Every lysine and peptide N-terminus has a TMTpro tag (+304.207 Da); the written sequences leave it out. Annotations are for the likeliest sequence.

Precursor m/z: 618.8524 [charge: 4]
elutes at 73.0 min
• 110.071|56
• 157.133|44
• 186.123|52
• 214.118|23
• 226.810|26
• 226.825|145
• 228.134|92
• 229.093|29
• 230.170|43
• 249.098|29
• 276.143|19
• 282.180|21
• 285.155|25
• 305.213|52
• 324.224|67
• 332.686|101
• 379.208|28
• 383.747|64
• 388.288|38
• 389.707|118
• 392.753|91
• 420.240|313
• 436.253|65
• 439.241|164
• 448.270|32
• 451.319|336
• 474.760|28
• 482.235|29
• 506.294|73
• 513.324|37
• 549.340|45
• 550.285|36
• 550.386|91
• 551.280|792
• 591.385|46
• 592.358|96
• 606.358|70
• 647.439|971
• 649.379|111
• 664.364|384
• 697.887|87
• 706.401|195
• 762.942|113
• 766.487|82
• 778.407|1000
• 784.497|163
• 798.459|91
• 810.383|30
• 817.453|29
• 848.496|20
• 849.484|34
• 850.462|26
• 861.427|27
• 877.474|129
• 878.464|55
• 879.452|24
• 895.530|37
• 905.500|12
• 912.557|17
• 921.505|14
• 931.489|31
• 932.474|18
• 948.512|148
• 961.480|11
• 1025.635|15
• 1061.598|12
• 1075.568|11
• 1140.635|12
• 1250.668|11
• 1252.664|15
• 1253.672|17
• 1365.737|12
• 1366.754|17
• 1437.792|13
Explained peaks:
imm(H) 110.071
int. NV-CO 186.123
int. NV 214.118
int. IN 228.134
int. NN 229.093
int. NVA 285.155
tag ion 305.213
y3²⁺ 324.224
int. LQH 379.208
y4²⁺ 392.753
b1 420.240
y5-NH3²⁺ 448.270
y1 451.319
y6²⁺ 513.324
y2 550.386
b2 551.280
y8²⁺ 592.358
y3 647.439
y9²⁺ 649.379
b3 664.364
y10-NH3²⁺ 697.887
y10²⁺ 706.401
y11²⁺ 762.942
y4-H2O 766.487
b4 778.407
y4 784.497
y12²⁺ 798.459
a5 849.484
b5 877.474
y5-NH3 895.530
y5 912.557
b6-NH3 931.489
b6 948.512
y6 1025.635
b7 1061.598
ID: N(+0.98)MINVALNNGTLQHPVK, 99%
Modified residues: deamidation on N1 | Formula: C96[13C]14H184N26[15N]4O31S | Monoisotopic mass: 2471.3816 Da | Bond coverage: 15 of 16 | Residues the ladder does not order: G10-T11

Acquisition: The peptides come from proteins digested with trypsin. Analysis was carried out on Orbitrap Fusion Lumos.